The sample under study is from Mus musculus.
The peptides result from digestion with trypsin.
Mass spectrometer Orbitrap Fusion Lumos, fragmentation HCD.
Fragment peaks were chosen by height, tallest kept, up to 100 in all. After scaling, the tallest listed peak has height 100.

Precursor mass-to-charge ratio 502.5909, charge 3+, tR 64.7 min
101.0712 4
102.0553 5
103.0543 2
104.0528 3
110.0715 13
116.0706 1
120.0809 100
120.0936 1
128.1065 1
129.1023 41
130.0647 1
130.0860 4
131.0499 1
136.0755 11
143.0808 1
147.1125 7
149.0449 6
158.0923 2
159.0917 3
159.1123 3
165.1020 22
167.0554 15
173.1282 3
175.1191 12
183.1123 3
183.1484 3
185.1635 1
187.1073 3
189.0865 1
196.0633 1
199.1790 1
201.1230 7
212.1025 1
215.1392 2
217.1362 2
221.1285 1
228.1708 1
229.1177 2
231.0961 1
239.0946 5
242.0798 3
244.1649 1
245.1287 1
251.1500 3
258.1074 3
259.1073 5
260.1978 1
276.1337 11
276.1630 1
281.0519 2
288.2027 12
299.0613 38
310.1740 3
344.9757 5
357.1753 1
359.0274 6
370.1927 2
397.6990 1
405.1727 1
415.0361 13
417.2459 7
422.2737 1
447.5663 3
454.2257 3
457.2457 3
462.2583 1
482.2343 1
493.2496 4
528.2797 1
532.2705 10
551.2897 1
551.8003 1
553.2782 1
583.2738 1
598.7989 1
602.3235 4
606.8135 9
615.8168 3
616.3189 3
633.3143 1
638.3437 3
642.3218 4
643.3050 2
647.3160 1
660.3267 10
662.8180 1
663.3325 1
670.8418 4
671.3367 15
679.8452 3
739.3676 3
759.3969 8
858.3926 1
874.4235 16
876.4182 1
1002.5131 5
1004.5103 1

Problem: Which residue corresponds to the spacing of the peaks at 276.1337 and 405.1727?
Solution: Observed difference: 129.0390. Matching residue: glutamate (E). Residue mass: 129.0426.

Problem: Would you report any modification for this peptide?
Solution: No, none to report.

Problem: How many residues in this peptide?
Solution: The peptide is 12 residues long.

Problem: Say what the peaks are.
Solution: 175.1191 y1 +R, 288.2027 y2 +L, 417.2459 y3 +E, 532.2705 y4 +D, 660.3267 y5 +Q, 759.3969 y6 +V, 874.4235 y7 +D, 1002.5131 y8 +K, 551.2897 y9(2+) +V, 615.8168 y10(2+) +E, 679.8452 y11(2+) +Q, 276.1337 b2 +FQ, 405.1727 b3 +E, 158.0923 y1-NH3, 642.3218 y5-H2O, 643.3050 y5-NH3, 493.2496 y8-NH3(2+), 606.8135 y10-H2O(2+), 670.8418 y11-H2O(2+), 671.3367 y11-NH3(2+), 259.1073 b2-NH3, 201.1230 int EV-CO, 228.1708 int VK, 229.1177 int EV, 258.1074 int QE, 357.1753 int QEV, 101.0712 immonium Q, 102.0553 immonium E, 120.0809 immonium F, 616.3189 y10(2+) isotope

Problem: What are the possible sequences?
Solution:
- FQEVKDVQDELR (prob. 0.99)